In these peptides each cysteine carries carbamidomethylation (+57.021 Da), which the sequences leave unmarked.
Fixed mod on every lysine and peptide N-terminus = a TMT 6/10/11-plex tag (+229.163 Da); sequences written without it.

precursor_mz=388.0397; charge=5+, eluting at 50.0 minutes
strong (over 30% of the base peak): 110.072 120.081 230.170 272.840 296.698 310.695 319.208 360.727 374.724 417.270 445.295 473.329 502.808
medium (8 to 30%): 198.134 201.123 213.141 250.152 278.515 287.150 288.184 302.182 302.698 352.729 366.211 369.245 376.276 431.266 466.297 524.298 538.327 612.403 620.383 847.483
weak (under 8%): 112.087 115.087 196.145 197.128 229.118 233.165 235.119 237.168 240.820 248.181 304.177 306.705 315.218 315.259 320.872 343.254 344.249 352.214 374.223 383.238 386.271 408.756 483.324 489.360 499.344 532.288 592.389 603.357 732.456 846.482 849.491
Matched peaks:
y1: 376.276
y2: 473.329
y2^2+: 237.168
y3^2+: 315.218
y5^2+: 445.295
y6^2+: 502.808
y7^2+: 538.327
b1: 386.271
b2: 483.324
b3: 620.383
b3^2+: 310.695
b4^2+: 374.724
b4^3+: 250.152
b5^2+: 431.266
b7^2+: 524.298
y3-NH3: 612.403
y3-NH3^2+: 306.705
b2-NH3: 466.297
b3-NH3: 603.357
b3-NH3^2+: 302.182
b4-NH3^2+: 366.211
a3: 592.389
int DL-CO: 201.123
int DL: 229.118
int PH: 235.119
int FR: 304.177
int DLFR: 532.288
imm H: 110.072
imm R-NH3: 112.087
imm F: 120.081
tag ion: 230.170
Assignment: RPHQIADLFRPK
ID confidence: 0.99
Mods: only the fixed ones
Molecular formula: C83[13C]8H148N24[15N]2O20
Calculated mass: 1935.1572 Da
Intensity explained: 60%
Bonds covered: 10 of 11
From protein: Mitochondrial amidoxime-reducing component 1 (MTARC1, Q5VT66)
Protein positions: 191-202
Observed mass: 1935.162 Da

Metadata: Sample origin: Homo sapiens. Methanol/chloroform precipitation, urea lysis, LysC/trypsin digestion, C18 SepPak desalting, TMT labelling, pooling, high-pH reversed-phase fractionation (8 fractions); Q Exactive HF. Conditions of this sample: run type: fraction series; material: cells; fraction: 8. Digestion of the proteins employed trypsin. Setup: Q Exactive HF, HCD.